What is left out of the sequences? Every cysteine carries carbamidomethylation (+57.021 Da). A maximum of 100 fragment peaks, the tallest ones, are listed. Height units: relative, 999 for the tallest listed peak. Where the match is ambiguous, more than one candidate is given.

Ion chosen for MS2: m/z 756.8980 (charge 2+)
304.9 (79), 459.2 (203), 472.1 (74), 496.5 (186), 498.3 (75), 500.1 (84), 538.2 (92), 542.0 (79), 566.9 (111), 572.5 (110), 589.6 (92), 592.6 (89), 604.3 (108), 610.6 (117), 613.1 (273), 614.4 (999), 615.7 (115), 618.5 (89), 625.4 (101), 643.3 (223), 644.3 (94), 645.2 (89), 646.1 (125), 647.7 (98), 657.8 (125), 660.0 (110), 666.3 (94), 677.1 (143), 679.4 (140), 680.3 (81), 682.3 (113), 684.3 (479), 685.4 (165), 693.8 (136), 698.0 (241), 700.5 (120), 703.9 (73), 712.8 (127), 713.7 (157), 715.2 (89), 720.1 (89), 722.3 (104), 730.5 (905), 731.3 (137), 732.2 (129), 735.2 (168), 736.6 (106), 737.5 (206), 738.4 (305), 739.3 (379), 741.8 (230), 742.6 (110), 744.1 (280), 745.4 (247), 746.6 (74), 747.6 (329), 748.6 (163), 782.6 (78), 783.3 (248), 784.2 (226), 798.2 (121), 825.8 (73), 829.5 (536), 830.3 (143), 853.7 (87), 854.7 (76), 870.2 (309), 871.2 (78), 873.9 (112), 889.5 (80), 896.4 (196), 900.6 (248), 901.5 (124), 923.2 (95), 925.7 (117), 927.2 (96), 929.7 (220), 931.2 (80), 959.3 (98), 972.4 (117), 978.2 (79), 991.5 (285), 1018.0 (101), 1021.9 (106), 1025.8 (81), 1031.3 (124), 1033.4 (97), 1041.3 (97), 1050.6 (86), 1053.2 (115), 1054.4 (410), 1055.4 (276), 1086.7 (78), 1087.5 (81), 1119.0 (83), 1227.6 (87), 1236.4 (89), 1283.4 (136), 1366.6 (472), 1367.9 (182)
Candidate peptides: {"(-17.03)-QSDIDAAVSALQALK": 0.99}
Modifications: cyclisation to pyroglutamate on the N-terminus
Elemental formula: C65H109N17O24
Precursor mass error: -1.1 ppm
Share of listed intensity explained: 37%
Backbone bonds with an ion: 9 of 14
Protein: glycine--tRNA ligase (KP509_20G009400, A0A8T2SFW8)
Protein positions: 36-50
Organism: Ceratopteris richardii
Residues the ladder does not order: Q1-I4, Q12-L14
Fragment assignments: 459.2 -> y4; 542.0 -> b5; 572.5 -> y5; 613.1 -> b6; 625.4 -> y6-H2O; 643.3 -> y6; 644.3 -> y6 isotope; 666.3 -> b7-H2O; 684.3 -> b7; 685.4 -> b7 isotope; 730.5 -> y7; 731.3 -> y7 isotope; 747.6 -> parent-H2O 2+; 783.3 -> b8; 829.5 -> y8; 830.3 -> y8 isotope; 870.2 -> b9; 871.2 -> b9 isotope; 900.6 -> y9; 901.5 -> y9 isotope; 1054.4 -> b11; 1055.4 -> b11 isotope; 1086.7 -> y11; 1366.6 -> b14

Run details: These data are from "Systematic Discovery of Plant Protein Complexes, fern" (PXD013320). The sample is from Ceratopteris richardii. The sample: run type: fraction series; material: frond extract; extract: native extract, size exclusion chromatography. The proteins underwent trypsin digestion. Which instrument? Orbitrap Fusion. Fragments were measured at unit resolution, so match them within 0.5 m/z.